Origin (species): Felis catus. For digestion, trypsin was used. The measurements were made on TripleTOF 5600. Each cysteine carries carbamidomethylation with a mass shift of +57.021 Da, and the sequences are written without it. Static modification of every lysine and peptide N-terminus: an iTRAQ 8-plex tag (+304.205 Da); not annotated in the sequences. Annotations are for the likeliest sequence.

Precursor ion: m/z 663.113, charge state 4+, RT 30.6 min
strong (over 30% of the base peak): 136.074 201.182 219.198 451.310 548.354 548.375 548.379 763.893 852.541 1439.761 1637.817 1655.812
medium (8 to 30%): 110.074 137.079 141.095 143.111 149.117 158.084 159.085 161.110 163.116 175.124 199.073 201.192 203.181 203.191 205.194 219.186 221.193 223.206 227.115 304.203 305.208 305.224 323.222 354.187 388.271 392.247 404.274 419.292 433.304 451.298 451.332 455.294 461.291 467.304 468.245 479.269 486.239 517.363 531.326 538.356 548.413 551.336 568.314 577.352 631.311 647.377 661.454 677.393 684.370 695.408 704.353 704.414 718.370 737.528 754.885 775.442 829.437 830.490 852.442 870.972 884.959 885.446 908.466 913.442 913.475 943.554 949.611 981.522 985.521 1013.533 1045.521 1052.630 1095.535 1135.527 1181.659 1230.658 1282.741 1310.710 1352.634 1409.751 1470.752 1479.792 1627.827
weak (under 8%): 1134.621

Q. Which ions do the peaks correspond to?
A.
451.310  y1
548.375  y2
661.454  y3
737.528  b1
852.541  b2
1052.630  b4
1181.659  b5
1310.710  b6
1439.761  b7
763.893  b8(2+)
1655.812  b9
884.959  b10(2+)
913.475  b11(2+)
754.885  b8-H2O(2+)
1637.817  b9-H2O
1627.827  a9
136.074  immonium Y

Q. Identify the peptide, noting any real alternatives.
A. KDAEEEESELGYIPK
Probability correct: 99%

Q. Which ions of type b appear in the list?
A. b1, b2, b4, b5, b6, b7, b8, b9, b10 and b11.

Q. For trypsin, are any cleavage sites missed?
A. After K1; 1 in total.

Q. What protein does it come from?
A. YLPM1-like spectrin repeat domain-containing protein (YLPM1, A0ABI8AD03), residues 2032 to 2046.